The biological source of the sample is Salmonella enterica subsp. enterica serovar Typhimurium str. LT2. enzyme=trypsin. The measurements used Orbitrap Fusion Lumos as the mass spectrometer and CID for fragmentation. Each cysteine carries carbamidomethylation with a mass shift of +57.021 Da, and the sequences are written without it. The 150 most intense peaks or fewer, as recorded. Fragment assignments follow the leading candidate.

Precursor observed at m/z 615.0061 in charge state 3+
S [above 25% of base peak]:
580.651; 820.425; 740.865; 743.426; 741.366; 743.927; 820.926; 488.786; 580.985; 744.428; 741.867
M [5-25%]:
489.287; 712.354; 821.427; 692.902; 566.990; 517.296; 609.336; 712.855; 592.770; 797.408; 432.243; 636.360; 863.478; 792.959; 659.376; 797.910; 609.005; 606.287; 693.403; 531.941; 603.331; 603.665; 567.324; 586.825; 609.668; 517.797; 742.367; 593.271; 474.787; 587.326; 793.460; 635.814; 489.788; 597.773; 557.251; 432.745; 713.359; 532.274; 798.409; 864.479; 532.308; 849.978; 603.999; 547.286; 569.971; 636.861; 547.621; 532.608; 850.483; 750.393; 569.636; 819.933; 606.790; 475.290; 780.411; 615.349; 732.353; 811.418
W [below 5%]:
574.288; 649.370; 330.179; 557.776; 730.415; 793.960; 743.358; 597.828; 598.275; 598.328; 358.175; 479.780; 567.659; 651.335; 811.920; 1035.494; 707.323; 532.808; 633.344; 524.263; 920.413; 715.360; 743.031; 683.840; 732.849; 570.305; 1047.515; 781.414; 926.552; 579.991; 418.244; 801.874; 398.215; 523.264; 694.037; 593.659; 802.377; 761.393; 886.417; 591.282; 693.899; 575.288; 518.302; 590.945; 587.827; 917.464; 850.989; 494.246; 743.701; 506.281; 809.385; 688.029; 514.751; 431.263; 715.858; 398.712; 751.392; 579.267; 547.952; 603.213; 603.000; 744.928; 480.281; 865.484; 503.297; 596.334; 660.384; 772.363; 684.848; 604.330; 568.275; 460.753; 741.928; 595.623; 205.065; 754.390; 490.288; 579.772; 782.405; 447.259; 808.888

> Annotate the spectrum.
431.263 = y(5), 649.370 = y(7), 780.411 = y(8), 917.464 = y(9), 586.825 = y(11) 2+, 636.360 = y(12) 2+, 692.902 = y(13) 2+, 743.426 = y(14) 2+, 792.959 = y(15) 2+, 849.978 = y(16) 2+, 566.990 = y(16) 3+, 358.175 = b(4), 926.552 = b(9), 532.308 = b(10) 2+, 597.828 = b(11) 2+, 633.344 = b(12) 2+, 330.179 = a(4), 609.005 = p-H2O 3+, 532.808 = b(10) 2+ isotope, 567.324 = y(16) 3+ isotope, 567.659 = y(16) 3+ 2nd isotope, 587.326 = y(11) 2+ isotope, 587.827 = y(11) 2+ 2nd isotope, 598.328 = b(11) 2+ isotope, 609.336 = p-H2O 3+ isotope, 609.668 = p-H2O 3+ 2nd isotope, 636.861 = y(12) 2+ isotope, 693.403 = y(13) 2+ isotope, 693.899 = y(13) 2+ 2nd isotope, 743.927 = y(14) 2+ isotope, 744.428 = y(14) 2+ 2nd isotope, 744.928 = y(14) 2+ 3rd isotope, 781.414 = y(8) isotope, 793.460 = y(15) 2+ isotope, 793.960 = y(15) 2+ 2nd isotope, 850.483 = y(16) 2+ isotope, 850.989 = y(16) 2+ 2nd isotope

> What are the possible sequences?
GSNVTLVRVHMAFGIGGK (confidence 0.99)